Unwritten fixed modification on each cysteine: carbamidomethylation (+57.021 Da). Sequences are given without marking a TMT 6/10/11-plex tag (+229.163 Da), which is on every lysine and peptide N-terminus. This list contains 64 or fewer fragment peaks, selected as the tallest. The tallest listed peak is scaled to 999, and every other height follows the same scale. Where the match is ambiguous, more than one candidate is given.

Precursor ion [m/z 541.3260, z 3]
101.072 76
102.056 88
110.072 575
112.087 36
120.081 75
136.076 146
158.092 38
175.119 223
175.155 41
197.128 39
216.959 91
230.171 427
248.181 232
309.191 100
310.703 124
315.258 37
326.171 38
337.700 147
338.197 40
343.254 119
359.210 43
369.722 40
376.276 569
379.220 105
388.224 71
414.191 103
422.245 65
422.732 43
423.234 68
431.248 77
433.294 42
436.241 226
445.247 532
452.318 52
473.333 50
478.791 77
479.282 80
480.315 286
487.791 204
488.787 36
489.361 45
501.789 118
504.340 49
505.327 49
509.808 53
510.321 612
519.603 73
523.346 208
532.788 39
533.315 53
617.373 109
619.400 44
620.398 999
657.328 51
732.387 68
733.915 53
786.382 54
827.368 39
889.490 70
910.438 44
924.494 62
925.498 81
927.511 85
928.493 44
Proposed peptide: LHHGTNIPFK, 99%
Precursor mass error: +3.4 ppm; Explained intensity: 58%; Bonds covered: 9 of 9; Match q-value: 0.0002; Protein's organism: Rattus norvegicus
Fragment ions: 620.398: y3; 110.072: imm H; 376.276: y1; 445.247: b6^2; 230.171: whole tag; 480.315: b2; 436.241: b6-H2O^2; 523.346: y2; 337.700: b4^2; 310.703: y3^2; 343.254: b1; 501.789: b7^2; 617.373: b3; 379.220: b5-H2O^2; 309.191: b3^2; 120.081: imm F; 388.224: b5^2; 889.490: b6; 452.318: a2; 315.258: a1

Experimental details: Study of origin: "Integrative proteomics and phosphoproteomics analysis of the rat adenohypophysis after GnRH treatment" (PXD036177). Material from Rattus norvegicus was analysed. Experimental condition: material: adenohypophysis; multiplexed conditions: negative control and GnRH (gonadorelin) treated. Enzyme used for proteolysis: trypsin. MS/MS on Q Exactive HF, fragmentation by HCD.